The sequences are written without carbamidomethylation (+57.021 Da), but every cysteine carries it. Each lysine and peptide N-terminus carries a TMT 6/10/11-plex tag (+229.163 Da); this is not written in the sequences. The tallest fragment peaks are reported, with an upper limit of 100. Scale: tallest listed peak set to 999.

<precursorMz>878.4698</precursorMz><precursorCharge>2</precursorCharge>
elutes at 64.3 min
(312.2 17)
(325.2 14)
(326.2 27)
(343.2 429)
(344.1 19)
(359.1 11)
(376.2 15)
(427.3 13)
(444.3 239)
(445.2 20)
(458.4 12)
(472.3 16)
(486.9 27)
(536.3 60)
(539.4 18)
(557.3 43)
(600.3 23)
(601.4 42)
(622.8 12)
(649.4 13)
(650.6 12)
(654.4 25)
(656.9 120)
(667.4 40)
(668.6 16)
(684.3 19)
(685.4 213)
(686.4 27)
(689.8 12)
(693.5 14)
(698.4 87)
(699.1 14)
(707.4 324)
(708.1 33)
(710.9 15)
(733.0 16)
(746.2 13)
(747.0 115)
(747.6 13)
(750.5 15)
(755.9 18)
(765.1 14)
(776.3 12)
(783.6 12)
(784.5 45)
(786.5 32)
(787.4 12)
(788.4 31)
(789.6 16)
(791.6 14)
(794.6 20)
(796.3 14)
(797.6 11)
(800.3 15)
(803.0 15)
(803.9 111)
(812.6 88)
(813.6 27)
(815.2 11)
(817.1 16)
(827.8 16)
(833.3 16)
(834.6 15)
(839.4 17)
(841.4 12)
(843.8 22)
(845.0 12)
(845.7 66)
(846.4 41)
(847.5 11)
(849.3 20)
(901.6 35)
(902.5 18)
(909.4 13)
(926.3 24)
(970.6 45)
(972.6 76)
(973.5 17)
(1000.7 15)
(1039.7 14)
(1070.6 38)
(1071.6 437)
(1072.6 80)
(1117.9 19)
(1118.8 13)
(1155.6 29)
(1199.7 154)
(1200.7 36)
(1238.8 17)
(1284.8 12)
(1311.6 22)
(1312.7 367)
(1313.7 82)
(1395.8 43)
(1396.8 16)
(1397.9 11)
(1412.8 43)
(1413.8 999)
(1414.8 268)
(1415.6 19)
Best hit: ELEGQDAVQLTPLN
Posterior probability: 0.99
Modified residues: only the fixed ones; Chemical formula: C73[13C]4H127N18[15N]O27; Monoisotopic mass: 1754.9253 Da; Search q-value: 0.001; Observed mass: 1754.925 Da; Residues the ladder does not order: E1-E3, G4-Q5, D6-A7, P12-N14
Annotated peaks: b11 (1413.8) | b8 (1071.6) | y3 (343.2) | b10 (1312.7) | b11 13C (1414.8) | y4 (444.3) | y6 (685.4) | b9 (1199.7) | b10 13C (1313.7) | b8 13C (1072.6) | b7 (972.6) | y9 (970.6) | y7 (784.5) | b11-H2O (1395.8) | y5 (557.3) | b3 (601.4) | y6-H2O (667.4) | b9 13C (1200.7) | b5 (786.5) | y11 (1155.6) | y3-NH3 (326.2) | y6 13C (686.4) | y4 13C (445.2) | b7 13C (973.5) | y6-H2O 13C (668.6) | b5 13C (787.4)

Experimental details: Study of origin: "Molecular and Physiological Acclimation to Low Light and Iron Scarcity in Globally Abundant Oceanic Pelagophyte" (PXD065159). Material from Pelagomonas calceolata was analysed. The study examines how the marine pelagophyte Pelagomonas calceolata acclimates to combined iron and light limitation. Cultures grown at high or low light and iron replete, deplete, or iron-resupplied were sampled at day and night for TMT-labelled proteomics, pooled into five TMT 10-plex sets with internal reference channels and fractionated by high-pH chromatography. Conditions of this sample: strain: CCMP1756; material: cells; medium: Aquil synthetic seawater; mixed conditions: iron replete, deplete and resupply at high and low light, day and night, plus pooled reference; fraction: 10. Digestion protease: trypsin. These are CID spectra acquired on LTQ Orbitrap Velos. Expect fragment mass errors of up to 0.5 m/z.